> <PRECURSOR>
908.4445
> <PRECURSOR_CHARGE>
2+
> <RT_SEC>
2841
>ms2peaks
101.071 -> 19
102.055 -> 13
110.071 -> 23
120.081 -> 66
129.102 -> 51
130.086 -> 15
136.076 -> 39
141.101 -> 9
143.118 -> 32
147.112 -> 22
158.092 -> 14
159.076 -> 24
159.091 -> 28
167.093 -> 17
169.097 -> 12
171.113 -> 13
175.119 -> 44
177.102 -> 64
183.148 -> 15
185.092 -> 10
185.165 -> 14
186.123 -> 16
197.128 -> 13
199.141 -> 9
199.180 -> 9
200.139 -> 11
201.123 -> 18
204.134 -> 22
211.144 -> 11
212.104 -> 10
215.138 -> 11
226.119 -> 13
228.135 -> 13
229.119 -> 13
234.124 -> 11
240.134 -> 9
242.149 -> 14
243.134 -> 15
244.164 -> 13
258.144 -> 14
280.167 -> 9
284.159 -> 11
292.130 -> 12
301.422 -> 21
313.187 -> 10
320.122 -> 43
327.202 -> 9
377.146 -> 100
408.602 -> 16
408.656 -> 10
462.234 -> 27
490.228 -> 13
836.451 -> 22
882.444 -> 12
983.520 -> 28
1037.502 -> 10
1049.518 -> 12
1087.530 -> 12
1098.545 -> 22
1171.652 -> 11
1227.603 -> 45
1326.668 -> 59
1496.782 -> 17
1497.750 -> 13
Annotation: 175.119 = y1 +R, 836.451 = y7, 983.520 = y8 +F, 1098.545 = y9 +D, 1227.603 = y10 +E, 1326.668 = y11 +V, 1496.782 = y13 +GI, 320.122 = b2 +[+57.0215]-FD, 377.146 = b3 +G, 490.228 = b4 +I, 158.092 = y1-NH3, 177.102 = a1, 292.130 = a2, 462.234 = a4, 143.118 = int(GI-CO), 159.076 = int(GT), 171.113 = int(GI), 197.128 = int(TL-H2O), 201.123 = int(VE-CO), 215.138 = int(TL), 229.119 = int(VE), 102.055 = immonium E, 120.081 = immonium F, 136.076 = immonium Y
Sequences that fit:
- [+57.0215]-FDGIVEDFNYGTLLR (low)
- FD[+57.0215]GIVEDFNYGTLLR (very low)
Too few site-determining ions to place the modification firmly.

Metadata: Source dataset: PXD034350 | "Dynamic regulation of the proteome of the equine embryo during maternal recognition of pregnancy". The biological material was derived from Equus caballus. Digestion of the proteins employed trypsin. Peptides were fragmented with HCD and the spectra were recorded on Q Exactive HF.